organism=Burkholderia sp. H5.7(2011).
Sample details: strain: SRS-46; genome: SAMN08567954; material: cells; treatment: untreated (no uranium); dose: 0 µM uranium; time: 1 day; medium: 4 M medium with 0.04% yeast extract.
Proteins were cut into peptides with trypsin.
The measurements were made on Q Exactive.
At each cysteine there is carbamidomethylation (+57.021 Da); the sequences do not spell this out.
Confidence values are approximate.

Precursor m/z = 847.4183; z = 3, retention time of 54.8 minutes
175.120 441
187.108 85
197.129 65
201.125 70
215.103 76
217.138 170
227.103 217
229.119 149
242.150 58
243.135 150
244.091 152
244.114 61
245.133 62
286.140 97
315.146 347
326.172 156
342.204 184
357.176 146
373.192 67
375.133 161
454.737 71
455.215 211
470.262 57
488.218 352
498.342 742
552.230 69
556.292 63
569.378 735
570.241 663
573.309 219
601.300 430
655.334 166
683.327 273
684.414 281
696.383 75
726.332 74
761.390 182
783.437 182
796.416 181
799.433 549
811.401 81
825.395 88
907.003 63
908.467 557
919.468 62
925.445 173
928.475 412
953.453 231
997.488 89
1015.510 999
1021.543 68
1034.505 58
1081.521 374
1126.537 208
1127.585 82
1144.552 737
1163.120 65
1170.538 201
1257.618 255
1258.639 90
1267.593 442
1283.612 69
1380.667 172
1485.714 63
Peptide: LMQDIPEVEDLLESEDDAPIIR, confident, 99%
Calculated mass: 2539.2364 Da
Error: -1.3 ppm
Intensity explained: 64%
Bonds covered: 13 of 21
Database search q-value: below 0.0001
Residues the ladder does not order: L1-M2, P6-D10, P19-I21
Explained peaks: 175.120 = y1, 201.125 = int(DI-CO), 217.138 = a2, 227.103 = int(PE), 229.119 = int(DI), 243.135 = int(LE), 244.091 = int(QD), 245.133 = b2, 326.172 = int(DIP), 342.204 = int(DLL), 357.176 = int(QDI), 373.192 = b3, 375.133 = int(MQD), 455.215 = int(DIPE), 488.218 = b4, 498.342 = y4, 569.378 = y5, 570.241 = int(PEVED), 573.309 = a5, 601.300 = b5, 683.327 = int(PEVEDL), 799.433 = y7, 928.475 = y8, 997.488 = y9-H2O, 1015.510 = y9, 1126.537 = y10-H2O, 1144.552 = y10, 1170.538 = b10, 1283.612 = b11